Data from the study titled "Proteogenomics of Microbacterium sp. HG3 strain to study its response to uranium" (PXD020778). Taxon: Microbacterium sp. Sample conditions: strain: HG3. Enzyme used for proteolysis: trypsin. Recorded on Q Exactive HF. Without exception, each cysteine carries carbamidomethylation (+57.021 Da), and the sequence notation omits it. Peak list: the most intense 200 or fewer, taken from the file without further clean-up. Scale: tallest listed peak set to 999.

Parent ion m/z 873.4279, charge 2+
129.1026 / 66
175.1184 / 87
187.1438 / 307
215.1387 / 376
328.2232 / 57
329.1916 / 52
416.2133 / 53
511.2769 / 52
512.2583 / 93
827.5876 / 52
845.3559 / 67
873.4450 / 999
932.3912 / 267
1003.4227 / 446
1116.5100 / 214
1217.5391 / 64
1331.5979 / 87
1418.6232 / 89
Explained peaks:
mz,ion
175.1184,y1
512.2583,y4
845.3559,y7
932.3912,y8
1003.4227,y9
1116.5100,y10
1331.5979,y12
1418.6232,y13
215.1387,b2
328.2232,b3
187.1438,a2
416.2133,internal LSNT
Candidate sequences:
* TLLSNTIASSMDEHAR [99%]
Chemical formula: C71H120N22O27S | Theoretical neutral mass: 1744.8414 Da | Precursor error: -0.1 ppm | Bond coverage: 9 of 15 | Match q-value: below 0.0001 | Source protein: tRNA N6-adenosine threonylcarbamoyltransferase (tsaD, A0A4Y4B9K2) | Measured neutral mass: 1744.841 Da | Order not fixed by the main ion series: T1-L2, N5-T6, S10-D12, E13-A15